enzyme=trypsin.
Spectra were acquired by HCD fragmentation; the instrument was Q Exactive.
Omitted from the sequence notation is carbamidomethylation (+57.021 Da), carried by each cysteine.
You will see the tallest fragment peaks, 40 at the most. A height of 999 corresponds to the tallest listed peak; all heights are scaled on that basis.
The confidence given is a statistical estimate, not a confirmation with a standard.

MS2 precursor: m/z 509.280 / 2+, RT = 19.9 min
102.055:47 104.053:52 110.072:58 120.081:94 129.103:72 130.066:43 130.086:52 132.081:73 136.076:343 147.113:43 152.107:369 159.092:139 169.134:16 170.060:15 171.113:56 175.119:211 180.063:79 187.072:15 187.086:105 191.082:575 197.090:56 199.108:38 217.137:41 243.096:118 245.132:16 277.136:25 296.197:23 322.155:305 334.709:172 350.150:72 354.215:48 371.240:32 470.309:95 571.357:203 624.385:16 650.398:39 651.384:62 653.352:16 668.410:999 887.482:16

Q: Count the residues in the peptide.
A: A total of 7 residues.

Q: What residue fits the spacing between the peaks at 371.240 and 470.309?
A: The two peaks differ by 99.069; this matches valine (V), residue mass 99.068.

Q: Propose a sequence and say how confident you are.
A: {"YWPTVK[+68.0262]R": "99%"}

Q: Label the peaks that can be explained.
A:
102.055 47 n/a
104.053 52 n/a
110.072 58 n/a
120.081 94 n/a
129.103 72 n/a
130.066 43 n/a
130.086 52 n/a
132.081 73 n/a
136.076 343 imm Y
147.113 43 n/a
152.107 369 n/a
159.092 139 imm W
169.134 16 n/a
170.060 15 n/a
171.113 56 PT-CO internal
175.119 211 y(1)
180.063 79 n/a
187.072 15 n/a
187.086 105 n/a
191.082 575 n/a
197.090 56 n/a
199.108 38 PT internal
217.137 41 n/a
243.096 118 n/a
245.132 16 n/a
277.136 25 n/a
296.197 23 VK[+68.0262] internal
322.155 305 a(2)
334.709 172 y(5)²⁺
350.150 72 b(2)
354.215 48 y(2)-NH3
371.240 32 y(2)
470.309 95 y(3)
571.357 203 y(4)
624.385 16 n/a
650.398 39 y(5)-H2O
651.384 62 y(5)-NH3
653.352 16 n/a
668.410 999 y(5)
887.482 16 n/a

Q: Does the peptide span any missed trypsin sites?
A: No site was missed.

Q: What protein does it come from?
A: Glycine dehydrogenase (decarboxylating) (gcvP, Q8XD33), residues 930 to 936.

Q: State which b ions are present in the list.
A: b2.

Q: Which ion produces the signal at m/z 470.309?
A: m/z 470.309 corresponds to y(3), i.e. the last 3 residues (VKR), charge 1+.